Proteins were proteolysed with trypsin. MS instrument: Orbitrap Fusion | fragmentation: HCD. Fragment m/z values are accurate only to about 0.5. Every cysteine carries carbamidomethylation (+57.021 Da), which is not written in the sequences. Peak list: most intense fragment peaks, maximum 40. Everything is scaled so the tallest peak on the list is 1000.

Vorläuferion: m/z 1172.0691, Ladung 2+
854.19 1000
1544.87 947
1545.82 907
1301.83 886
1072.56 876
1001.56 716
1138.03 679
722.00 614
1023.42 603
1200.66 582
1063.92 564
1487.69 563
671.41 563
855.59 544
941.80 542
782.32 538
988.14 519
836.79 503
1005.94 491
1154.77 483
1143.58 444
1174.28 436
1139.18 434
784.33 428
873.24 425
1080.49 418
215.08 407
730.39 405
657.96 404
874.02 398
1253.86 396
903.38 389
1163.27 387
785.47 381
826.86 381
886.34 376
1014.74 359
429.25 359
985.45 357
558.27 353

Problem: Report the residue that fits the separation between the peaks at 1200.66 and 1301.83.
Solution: The observed gap, 101.17, agrees with the residue mass of threonine (T), 101.05.

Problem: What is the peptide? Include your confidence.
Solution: IADEIEKGWTGAASEGGYVFSR, 0.99

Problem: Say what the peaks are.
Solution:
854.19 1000 n/a
1544.87 947 y15
1545.82 907 y15 M+1
1301.83 886 y13
1072.56 876 y10
1001.56 716 y9
1138.03 679 n/a
722.00 614 n/a
1023.42 603 n/a
1200.66 582 y12
1063.92 564 n/a
1487.69 563 y14
671.41 563 y5 or b6
855.59 544 n/a
941.80 542 n/a
782.32 538 n/a
988.14 519 n/a
836.79 503 n/a
1005.94 491 n/a
1154.77 483 n/a
1143.58 444 y11 or b10
1174.28 436 n/a
1139.18 434 n/a
784.33 428 n/a
873.24 425 n/a
1080.49 418 n/a
215.08 407 n/a
730.39 405 n/a
657.96 404 n/a
874.02 398 n/a
1253.86 396 n/a
903.38 389 n/a
1163.27 387 precursor-H2O++
785.47 381 y7
826.86 381 n/a
886.34 376 n/a
1014.74 359 n/a
429.25 359 b4
985.45 357 n/a
558.27 353 n/a